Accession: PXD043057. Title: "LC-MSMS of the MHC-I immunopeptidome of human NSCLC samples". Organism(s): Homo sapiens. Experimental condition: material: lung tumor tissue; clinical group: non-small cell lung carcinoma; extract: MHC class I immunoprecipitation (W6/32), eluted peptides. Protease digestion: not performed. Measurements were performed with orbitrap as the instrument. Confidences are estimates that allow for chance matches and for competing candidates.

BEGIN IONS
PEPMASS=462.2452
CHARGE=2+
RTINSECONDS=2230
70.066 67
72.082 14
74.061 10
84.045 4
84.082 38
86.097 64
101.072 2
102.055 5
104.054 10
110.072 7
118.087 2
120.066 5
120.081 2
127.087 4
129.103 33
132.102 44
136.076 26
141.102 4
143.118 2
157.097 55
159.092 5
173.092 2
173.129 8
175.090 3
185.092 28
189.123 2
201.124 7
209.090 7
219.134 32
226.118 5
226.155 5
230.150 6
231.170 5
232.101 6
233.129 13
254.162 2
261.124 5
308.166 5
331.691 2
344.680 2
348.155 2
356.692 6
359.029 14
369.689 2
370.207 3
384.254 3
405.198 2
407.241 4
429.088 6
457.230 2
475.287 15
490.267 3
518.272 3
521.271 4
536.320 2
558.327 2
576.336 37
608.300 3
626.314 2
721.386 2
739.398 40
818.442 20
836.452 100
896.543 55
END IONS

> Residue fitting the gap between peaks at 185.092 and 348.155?
A difference of 163.063 is observed; it matches tyrosine (Y), residue mass 163.063.

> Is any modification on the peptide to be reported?
The answer is no.

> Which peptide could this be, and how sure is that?
SPYTKGASL
Confidence: 0.99

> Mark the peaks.
70.07 -> immonium P, 74.06 -> immonium T, 84.08 -> immonium K-NH3, 86.10 -> immonium L/I, 132.10 -> y1, 136.08 -> immonium Y, 157.10 -> a2, 185.09 -> b2, 201.12 -> y2-H2O, 219.13 -> y2, 230.15 -> int TK, 233.13 -> int PY-CO, 261.12 -> int PY, 348.16 -> b3, 370.21 -> y7(2+), 475.29 -> y5, 490.27 -> int PYTK, 558.33 -> y6-H2O, 576.34 -> y6, 721.39 -> y7-H2O, 739.40 -> y7, 818.44 -> y8-H2O, 836.45 -> y8

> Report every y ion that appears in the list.
y1, y2, y5, y6, y7 and y8.

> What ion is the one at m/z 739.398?
The peak at m/z 739.398 comes from y7, that is, the last 7 residues (YTKGASL), charge 1+.